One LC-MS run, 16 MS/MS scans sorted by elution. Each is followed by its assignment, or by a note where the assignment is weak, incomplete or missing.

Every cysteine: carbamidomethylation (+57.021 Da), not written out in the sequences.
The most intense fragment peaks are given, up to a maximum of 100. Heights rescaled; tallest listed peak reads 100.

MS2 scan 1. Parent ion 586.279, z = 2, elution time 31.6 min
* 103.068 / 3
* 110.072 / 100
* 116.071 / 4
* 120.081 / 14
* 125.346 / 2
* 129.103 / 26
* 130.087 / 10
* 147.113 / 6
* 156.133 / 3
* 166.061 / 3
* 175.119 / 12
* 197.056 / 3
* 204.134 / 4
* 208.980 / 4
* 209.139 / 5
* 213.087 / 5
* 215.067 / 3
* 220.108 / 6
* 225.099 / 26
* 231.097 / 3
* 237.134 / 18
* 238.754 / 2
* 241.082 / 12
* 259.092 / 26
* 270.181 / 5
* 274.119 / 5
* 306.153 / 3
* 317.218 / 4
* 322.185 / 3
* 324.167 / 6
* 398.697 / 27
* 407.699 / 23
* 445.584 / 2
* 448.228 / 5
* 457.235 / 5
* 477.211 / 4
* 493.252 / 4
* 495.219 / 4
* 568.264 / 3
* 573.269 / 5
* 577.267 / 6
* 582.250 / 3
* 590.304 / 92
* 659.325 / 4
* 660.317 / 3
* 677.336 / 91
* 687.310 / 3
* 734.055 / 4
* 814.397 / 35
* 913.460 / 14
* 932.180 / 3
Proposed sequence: (+42.01)-TDVHSPGNFR
Posterior probability: 85%
Competing matches: another sequence or form [15%]
Protein match: Neprilysin (MME, P08473)
Observed mass: 1170.543 Da
Order not fixed by the main ion series: T1-D2, G7-N8
Peak identities: y1 175.119, y2 322.185, y4 493.252, y5 590.304, y6 677.336, y7 814.397, y7++ 407.699, y8 913.460, y8++ 457.235, b2 259.092, b4 495.219, b5 582.250, y6-H2O 659.325, y7-H2O++ 398.697, y8-H2O++ 448.228, b2-H2O 241.082, b4-H2O 477.211, a1 116.071, a2 231.097, prec-H2O++ 577.267, int. VH-CO 209.139, int. HS 225.099, int. VH 237.134, int. VHS-H2O 306.153, int. VHS 324.167, imm. H 110.072, imm. F 120.081

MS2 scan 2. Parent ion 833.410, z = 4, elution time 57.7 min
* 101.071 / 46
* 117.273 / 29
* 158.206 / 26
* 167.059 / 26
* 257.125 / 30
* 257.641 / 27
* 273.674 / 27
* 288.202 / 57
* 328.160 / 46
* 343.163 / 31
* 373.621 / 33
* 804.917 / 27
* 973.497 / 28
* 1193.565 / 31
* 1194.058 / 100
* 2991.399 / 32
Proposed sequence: GAQAIFNELPCEYVEPHELKEVSQTGDLR as its M+1 isotope
Posterior probability: 50%
Competing matches: GAQAIFN(+0.98)ELPCEYVEPHELKEVSQTGDLR [5%]; another sequence or form [45%]
A deamidated peptide is hard to tell from a heavier isotope of the unmodified one.
Observed mass: 3329.611 Da (M+1 peak)
Peak identities, assuming the first: y2 288.202, y14++ 804.917, y20++ 1193.565, b3 257.125, b4 328.160, a2 101.071, y20++ M+1 1194.058

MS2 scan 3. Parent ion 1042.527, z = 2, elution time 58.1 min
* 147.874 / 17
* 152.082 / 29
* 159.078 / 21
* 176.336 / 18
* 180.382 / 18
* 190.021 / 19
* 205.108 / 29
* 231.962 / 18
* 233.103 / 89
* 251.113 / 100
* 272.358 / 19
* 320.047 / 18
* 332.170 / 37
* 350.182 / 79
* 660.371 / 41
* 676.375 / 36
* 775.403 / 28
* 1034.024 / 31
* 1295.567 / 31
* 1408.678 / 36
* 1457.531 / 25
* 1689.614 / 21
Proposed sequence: (+42.01)-HAVVNLINYQDDAELATR
Posterior probability: 35%
Competing matches: another sequence or form [65%]
Observed mass: 2083.039 Da
Peak identities: y6 660.371, y7 775.403, y11 1295.567, y12 1408.678, b2 251.113, b3 350.182, b6 676.375, b2-H2O 233.103, b3-H2O 332.170, a1 152.082, prec-NH3++ 1034.024

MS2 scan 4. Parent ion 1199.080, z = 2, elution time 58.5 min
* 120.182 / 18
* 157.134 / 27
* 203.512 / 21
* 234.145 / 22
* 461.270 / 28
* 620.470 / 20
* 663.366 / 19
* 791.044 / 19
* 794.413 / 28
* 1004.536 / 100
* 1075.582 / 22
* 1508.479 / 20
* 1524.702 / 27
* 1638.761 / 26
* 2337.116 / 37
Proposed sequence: ALEQGMELSGSSMAPIMTTVQSK as its M+1 isotope
Posterior probability: 85%
Competing matches: another sequence or form [15%]
Protein match: V-type proton ATPase 116 kDa subunit a 4 (ATP6V0A4, Q9HBG4)
Observed mass: 2396.145 Da (M+1 peak)
Order not fixed by the main ion series: A1-M13, P15-I16, V20-Q21, S22-K23
Peak identities: y2 234.145, y4 461.270, y6 663.366, y7 794.413, y9 1004.536, y10 1075.582, a2 157.134

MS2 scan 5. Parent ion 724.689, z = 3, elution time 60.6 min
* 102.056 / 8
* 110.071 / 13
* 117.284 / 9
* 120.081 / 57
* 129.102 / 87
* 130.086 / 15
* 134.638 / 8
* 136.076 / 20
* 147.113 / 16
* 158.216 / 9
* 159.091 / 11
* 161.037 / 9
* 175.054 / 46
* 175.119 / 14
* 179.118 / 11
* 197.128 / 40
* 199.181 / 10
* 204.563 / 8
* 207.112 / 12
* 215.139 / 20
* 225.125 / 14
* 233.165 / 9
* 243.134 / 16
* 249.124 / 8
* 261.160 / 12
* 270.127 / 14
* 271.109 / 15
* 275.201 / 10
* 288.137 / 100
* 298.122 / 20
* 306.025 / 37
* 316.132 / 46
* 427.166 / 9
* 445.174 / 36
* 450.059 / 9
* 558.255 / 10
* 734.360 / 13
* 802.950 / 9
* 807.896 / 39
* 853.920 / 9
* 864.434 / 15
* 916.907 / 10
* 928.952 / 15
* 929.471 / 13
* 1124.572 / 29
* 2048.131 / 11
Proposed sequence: no confident match
Observed mass: 2171.045 Da

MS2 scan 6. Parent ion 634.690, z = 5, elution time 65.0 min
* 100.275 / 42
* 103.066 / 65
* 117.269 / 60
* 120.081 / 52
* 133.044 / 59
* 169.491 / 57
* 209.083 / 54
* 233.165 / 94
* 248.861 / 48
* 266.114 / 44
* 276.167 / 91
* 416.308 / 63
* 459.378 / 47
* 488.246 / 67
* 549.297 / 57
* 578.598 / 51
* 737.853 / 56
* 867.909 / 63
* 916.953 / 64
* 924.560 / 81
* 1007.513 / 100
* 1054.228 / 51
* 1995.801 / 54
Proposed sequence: ANFDKESERHFIMQVVCEATQCPDTR as its M+1 isotope
Posterior probability: 40%
Competing matches: ANFDKESERHFIMQ(+0.98)VVCEATQCPDTR [10%]; ANFDKESERHFIMQVVCEATQ(+0.98)CPDTR [5%]; another sequence or form [45%]
A deamidated peptide is hard to tell from a heavier isotope of the unmodified one.
Observed mass: 3168.414 Da (M+1 peak)
Peak identities, assuming the first: y2 276.167, y4 488.246, b12++ 737.853, b14+++ 578.598, b15++ 916.953, imm. F 120.081, imm. C(cam) 133.044

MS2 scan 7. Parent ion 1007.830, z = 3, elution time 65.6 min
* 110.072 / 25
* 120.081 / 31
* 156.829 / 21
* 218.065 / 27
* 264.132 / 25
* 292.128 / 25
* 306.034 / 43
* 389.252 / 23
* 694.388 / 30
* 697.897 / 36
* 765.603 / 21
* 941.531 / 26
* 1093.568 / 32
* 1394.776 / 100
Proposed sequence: QYLAQWLEKQDWEHAANDVSFATIR as its M+2 isotope
Posterior probability: 55%
Competing matches: another sequence or form [45%]
Observed mass: 3020.468 Da (M+2 peak)
Peak identities: y3 389.252, y6 694.388, y10 1093.568, b2 292.128, a2 264.132, imm. H 110.072, imm. F 120.081

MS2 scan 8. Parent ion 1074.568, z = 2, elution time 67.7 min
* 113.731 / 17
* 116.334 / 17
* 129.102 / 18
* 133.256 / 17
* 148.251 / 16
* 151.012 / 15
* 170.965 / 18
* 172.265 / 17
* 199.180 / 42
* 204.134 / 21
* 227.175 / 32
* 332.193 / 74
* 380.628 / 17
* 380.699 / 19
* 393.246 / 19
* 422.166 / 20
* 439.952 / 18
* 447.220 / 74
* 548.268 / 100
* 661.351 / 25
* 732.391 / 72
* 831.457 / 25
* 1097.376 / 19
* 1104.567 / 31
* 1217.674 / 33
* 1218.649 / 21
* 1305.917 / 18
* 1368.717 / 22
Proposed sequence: LITTNDCILSSVVALTN(+0.98)GAGK
Posterior probability: 90%
Competing matches: none
Protein match: Protein phosphatase 1 regulatory subunit 21 (PPP1R21, Q6ZMI0)
Observed mass: 2147.121 Da
Order not fixed by the main ion series: T3-I8, L9-V12, G18-A19, G20-K21
Peak identities: y2 204.134, y4 332.193, y5 447.220, y6 548.268, y7 661.351, y8 732.391, y9 831.457, y13 1217.674, b2 227.175, y1-H2O 129.102, a2 199.180

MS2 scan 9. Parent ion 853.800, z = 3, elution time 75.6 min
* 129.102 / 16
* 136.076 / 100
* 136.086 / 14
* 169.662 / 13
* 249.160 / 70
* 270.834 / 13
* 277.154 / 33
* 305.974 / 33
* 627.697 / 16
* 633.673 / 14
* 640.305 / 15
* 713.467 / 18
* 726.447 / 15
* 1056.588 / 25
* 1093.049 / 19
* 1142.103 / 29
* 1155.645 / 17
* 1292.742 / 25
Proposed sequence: LYVEAAFAGESKHVVEDLIAQIR as its M+1 isotope
Posterior probability: 60%
Competing matches: another sequence or form [40%]
Observed mass: 2558.378 Da (M+1 peak)
Peak identities: y6 713.467, y9 1056.588, y11 1292.742, b2 277.154, a2 249.160, imm. Y 136.076

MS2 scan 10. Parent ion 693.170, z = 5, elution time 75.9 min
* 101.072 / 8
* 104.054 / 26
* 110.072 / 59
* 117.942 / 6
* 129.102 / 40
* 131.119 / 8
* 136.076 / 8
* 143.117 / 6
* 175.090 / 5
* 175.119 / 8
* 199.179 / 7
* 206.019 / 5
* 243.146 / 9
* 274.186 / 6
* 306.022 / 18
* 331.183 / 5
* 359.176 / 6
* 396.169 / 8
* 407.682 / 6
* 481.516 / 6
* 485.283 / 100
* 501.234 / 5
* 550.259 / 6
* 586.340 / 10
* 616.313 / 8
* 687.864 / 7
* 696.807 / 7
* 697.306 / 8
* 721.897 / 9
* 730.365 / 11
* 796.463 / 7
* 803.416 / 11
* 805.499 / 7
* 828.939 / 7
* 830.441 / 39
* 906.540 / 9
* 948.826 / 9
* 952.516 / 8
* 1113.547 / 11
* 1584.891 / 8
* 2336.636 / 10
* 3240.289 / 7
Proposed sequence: MAGVKVPLVAMHHAYVVTERIEGIQNMPNVR as its M+2 isotope
Posterior probability: 90%
Competing matches: none
Protein match: Sarcosine dehydrogenase, mitochondrial (SARDH, Q9UL12)
Observed mass: 3460.814 Da (M+2 peak)
Order not fixed by the main ion series: M1-V4, K5-V6, P7-L8, V9-A14, T18-G23, I24-Q25, P28-N29
Peak identities: y1 175.119, y2 274.186, y4 485.283, y4++ 243.146, y5 616.313, y6 730.365, y14++ 828.939, b4 359.176, b6 586.340, b8 796.463, b14++ 721.897, b15++ 803.416, b23+++ 830.441, b26+++ 948.826, a2 175.090, imm. Q 101.072, imm. M 104.054, imm. H 110.072, imm. Y 136.076

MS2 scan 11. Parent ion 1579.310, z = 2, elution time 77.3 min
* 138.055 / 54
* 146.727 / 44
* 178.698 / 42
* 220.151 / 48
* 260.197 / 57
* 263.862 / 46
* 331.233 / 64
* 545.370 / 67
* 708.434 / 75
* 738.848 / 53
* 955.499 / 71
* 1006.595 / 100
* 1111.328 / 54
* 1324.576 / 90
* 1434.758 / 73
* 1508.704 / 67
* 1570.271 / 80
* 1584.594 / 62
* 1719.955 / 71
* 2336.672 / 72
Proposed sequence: LADLMEQHQEELATIEALDAGAVYTLALK as its M+1 isotope
Posterior probability: 90%
Competing matches: none
Protein match: Cytosolic 10-formyltetrahydrofolate dehydrogenase (ALDH1L1, O75891)
Observed mass: 3156.605 Da (M+1 peak)
Order not fixed by the main ion series: L1-E11, T14-D19, A20-V23, T25-L26, L28-K29
Peak identities: y2 260.197, y3 331.233, y5 545.370, y6 708.434, y10 1006.595, y17 1719.955, b11 1324.576, b13 1508.704

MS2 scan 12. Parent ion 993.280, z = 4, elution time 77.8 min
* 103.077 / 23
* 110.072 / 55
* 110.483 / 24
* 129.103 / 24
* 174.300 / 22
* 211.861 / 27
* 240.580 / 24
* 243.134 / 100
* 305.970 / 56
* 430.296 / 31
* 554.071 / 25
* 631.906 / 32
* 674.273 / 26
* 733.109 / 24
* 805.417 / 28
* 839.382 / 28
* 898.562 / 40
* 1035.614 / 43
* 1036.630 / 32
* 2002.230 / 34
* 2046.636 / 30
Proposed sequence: IELSVWKDDLTTHAVDAVVNAAN(+0.98)EDLLHGGGLALALVK as its M+1 isotope
Posterior probability: 20%
Competing matches: IELSVWKDDLTTHAVDAVVN(+0.98)AANEDLLHGGGLALALVK as its M+1 isotope [20%]; IELSVWKDDLTTHAVDAVVNAANEDLLHGGGLALALVK as its M+2 isotope [20%]; another sequence or form [40%]
A deamidated peptide is hard to tell from a heavier isotope of the unmodified one.
Observed mass: 3969.091 Da (M+1 peak)
Peak identities, assuming the first: y4 430.296, y10 898.562, y11 1035.614, b2 243.134, b14++ 805.417, imm. H 110.072

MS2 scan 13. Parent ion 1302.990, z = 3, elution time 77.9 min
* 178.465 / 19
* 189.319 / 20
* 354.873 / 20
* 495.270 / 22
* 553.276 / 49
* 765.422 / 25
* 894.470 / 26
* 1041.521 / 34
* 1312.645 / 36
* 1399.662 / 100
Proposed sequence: FDLSEGPSKPTTLAVQFLSEGSTLSGVDFELVGTGYR as its M+2 isotope
Posterior probability: 55%
Competing matches: another sequence or form [45%]
Observed mass: 3905.948 Da (M+2 peak)
Peak identities: y5 553.276, y7 765.422, y8 894.470, y9 1041.521, y12 1312.645, y13 1399.662

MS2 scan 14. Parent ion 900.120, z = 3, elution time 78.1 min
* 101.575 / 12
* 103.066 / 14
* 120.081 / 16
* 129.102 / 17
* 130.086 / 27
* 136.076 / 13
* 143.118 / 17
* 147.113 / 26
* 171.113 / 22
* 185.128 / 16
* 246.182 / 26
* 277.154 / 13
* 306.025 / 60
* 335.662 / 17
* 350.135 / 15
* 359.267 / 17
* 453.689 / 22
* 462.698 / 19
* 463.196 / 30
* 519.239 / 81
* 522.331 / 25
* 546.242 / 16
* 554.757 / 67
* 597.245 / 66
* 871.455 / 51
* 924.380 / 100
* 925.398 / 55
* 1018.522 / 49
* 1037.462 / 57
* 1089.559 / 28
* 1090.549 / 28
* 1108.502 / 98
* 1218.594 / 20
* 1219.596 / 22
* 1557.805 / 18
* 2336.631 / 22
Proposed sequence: AMAHADPTELALSGLEAFSFDYIVK as its M+2 isotope
Posterior probability: 99%
Competing matches: none
Protein match: Gamma-tubulin complex component 2 (TUBGCP2, Q9BSJ2)
Observed mass: 2697.338 Da (M+2 peak)
Order not fixed by the main ion series: A1-D6, P7-E9, L12-L15, S19-D21
Peak identities: y1 147.113, y2 246.182, y3 359.267, y4 522.331, y7 871.455, y8 1018.522, y9 1089.559, y10 1218.594, b6 597.245, b9 924.380, b9++ 462.698, b10 1037.462, b10++ 519.239, b11 1108.502, b11++ 554.757, y1-H2O 129.102, y1-NH3 130.086, b9-H2O++ 453.689, int. GL-CO 143.118, int. GL 171.113, int. LA 185.128, int. YI 277.154, int. SFD 350.135, imm. F 120.081, imm. Y 136.076, b9++ M+1 463.196, y10 M+1 1219.596

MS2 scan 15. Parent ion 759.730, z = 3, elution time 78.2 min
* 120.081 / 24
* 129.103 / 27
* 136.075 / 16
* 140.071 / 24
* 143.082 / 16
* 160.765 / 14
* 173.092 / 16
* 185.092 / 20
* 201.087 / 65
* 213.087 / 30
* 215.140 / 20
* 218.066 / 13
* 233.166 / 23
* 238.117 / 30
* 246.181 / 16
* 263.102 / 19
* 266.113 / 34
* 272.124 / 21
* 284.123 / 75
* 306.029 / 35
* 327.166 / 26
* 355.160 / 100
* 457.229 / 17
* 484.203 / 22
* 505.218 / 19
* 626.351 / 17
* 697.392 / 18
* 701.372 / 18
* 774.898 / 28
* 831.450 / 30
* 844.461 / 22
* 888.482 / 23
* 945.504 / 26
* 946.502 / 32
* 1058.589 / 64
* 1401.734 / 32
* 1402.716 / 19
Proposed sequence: ETAAEILFDEVLTFAKDHVK as its M+1 isotope
Posterior probability: 90%
Competing matches: none
Protein match: Protein mono-ADP-ribosyltransferase PARP9 (PARP9, Q8IXQ6)
Observed mass: 2276.168 Da (M+1 peak)
Order not fixed by the main ion series: E1-I6, D9-V11, K16-H18, V19-K20
Peak identities: y2 246.181, y5 626.351, y6 697.392, y7 844.461, y8 945.504, y9 1058.589, y12 1401.734, y12++ 701.372, y13++ 774.898, y14++ 831.450, y1-H2O 129.103, b2-H2O 213.087, b3-H2O 284.123, b4-H2O 355.160, b5-H2O 484.203, int. TA 173.092, int. AE 201.087, int. FD 263.102, int. AAE 272.124, imm. F 120.081, y8 M+1 946.502

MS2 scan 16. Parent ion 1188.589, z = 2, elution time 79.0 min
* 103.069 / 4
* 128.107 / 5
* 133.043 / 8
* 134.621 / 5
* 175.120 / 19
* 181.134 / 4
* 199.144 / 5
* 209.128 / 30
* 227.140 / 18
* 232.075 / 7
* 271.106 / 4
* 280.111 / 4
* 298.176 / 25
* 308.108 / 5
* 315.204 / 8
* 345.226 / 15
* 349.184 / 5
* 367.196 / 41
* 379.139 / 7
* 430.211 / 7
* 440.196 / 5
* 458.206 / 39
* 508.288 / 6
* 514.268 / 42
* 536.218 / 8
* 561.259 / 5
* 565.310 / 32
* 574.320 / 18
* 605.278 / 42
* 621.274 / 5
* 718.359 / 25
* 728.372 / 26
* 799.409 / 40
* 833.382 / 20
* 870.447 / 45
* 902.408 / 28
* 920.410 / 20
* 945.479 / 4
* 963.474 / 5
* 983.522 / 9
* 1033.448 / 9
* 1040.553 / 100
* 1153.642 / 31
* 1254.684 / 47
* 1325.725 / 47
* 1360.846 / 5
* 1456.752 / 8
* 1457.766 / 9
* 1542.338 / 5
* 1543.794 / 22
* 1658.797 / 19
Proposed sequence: (+42.01)-LAACFLDSMATLGLAAYGYGIR
Posterior probability: 90%
Competing matches: none
Observed mass: 2375.163 Da
Order not fixed by the main ion series: L1-A2, G20-I21
Peak identities: y1 175.120, y3 345.226, y4 508.288, y5 565.310, y6 728.372, y7 799.409, y8 870.447, y9 983.522, y10 1040.553, y11 1153.642, y12 1254.684, y13 1325.725, y14 1456.752, y15 1543.794, y16 1658.797, b2 227.140, b3 298.176, b4 458.206, b5 605.278, b6 718.359, b7 833.382, b8 920.410, b2-H2O 209.128, b4-H2O 440.196, b8-H2O 902.408, b9-H2O 1033.448, a1 128.107, a2 199.144, a4 430.211, int. AC 232.075, int. CF-CO 280.111, int. CF 308.108, int. CFLD 536.218, imm. C(cam) 133.043, y14 M+1 1457.766

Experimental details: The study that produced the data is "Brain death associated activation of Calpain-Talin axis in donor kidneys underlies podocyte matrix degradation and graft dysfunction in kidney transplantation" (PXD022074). Organism(s): Homo sapiens. Experimental condition: run type: fraction series; material: kidney cortex biopsy, pooled; fraction: gel slice 08. The enzyme used for digestion was trypsin. Which instrument? Q Exactive HF.